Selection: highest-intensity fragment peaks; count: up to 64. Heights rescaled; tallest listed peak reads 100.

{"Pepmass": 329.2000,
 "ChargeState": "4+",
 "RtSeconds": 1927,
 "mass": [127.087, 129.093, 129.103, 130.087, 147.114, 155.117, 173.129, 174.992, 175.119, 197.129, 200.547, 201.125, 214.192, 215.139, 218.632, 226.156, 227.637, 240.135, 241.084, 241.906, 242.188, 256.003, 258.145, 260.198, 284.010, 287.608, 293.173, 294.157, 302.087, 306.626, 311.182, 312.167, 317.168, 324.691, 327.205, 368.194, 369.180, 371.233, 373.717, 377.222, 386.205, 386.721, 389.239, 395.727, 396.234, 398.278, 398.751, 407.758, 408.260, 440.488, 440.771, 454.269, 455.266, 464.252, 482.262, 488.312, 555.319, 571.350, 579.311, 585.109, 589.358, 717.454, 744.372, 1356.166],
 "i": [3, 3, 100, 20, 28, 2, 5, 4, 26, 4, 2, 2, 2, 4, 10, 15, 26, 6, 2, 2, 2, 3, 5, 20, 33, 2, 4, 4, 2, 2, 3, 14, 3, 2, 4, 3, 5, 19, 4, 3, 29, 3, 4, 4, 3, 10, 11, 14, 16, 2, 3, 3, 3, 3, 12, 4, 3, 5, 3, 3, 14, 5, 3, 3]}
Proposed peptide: EEKIPKTVEIK
Estimated probability: 90%
Formula: C59H104N14O19 | Theoretical neutral mass: 1312.7602 Da | Error: +8.1 ppm | Explained intensity: 49% | Neutral mass: 1312.771 Da | Residues whose order the peaks leave open: E1-I4
Peaks accounted for:
m/z 129.103: y1-H2O
m/z 130.087: y1-NH3
m/z 147.114: y1
m/z 241.084: b2-H2O
m/z 242.188: y2-H2O
m/z 260.198: y2
m/z 327.205: internal-PKT
m/z 369.180: b3-H2O
m/z 371.233: y3-H2O
m/z 389.239: y3
m/z 398.751: y7-H2O 2+
m/z 407.758: y7 2+
m/z 454.269: b8-H2O 2+
m/z 482.262: b4-H2O
m/z 488.312: y4
m/z 555.319: internal-PKTVE
m/z 571.350: y5-H2O
m/z 579.311: b5-H2O
m/z 589.358: y5
m/z 717.454: y6

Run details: Material from Homo sapiens was analysed. Enzyme used for proteolysis: trypsin. The method of fragmentation was HCD.